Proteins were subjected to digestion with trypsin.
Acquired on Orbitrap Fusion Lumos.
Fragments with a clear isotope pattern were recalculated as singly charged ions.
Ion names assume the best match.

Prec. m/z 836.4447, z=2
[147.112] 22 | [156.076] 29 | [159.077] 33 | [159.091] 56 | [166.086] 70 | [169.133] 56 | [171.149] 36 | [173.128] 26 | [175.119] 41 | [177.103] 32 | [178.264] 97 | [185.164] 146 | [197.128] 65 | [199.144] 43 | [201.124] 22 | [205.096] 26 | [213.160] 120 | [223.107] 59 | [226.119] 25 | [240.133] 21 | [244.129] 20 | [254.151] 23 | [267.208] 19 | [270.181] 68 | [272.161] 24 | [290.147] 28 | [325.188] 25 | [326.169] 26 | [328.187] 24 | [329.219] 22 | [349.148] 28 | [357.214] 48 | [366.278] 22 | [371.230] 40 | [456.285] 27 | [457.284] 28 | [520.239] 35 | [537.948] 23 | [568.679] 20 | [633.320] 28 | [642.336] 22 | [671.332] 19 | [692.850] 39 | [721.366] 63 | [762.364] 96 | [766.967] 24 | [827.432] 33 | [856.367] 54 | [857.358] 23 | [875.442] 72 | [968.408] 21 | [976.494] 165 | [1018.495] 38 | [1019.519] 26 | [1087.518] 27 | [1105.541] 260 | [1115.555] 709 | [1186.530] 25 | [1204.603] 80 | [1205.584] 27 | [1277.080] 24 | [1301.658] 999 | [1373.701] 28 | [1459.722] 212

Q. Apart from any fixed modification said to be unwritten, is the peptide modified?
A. No modifications to list.

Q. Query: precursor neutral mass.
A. A neutral mass of 1670.875 Da follows from (m/z − 1.00728) × 2.

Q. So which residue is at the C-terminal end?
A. R, arginine.

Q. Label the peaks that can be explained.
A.
175.119  y1
290.147  y2
520.239  y4
633.320  y5
762.364  y6
875.442  y7
976.494  y8
1105.541  y9
1204.603  y10
1301.658  y11
1459.722  y13
213.160  b2
270.181  b3
371.230  b4
1087.518  y9-H2O
692.850  y12-H2O^2
721.366  y13-H2O^2
185.164  a2
827.432  parent-H2O^2
159.077  int(GT)
169.133  int(PV-CO)
197.128  int(PV)
254.151  int(LGT-H2O)
272.161  int(LGT)
326.169  int(PVE)

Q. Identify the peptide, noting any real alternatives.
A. VLGTPVETIELTEDR [high]

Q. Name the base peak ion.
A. Identity of m/z 1301.658: y11 - the last 11 residues (PVETIELTEDR), charge 1+.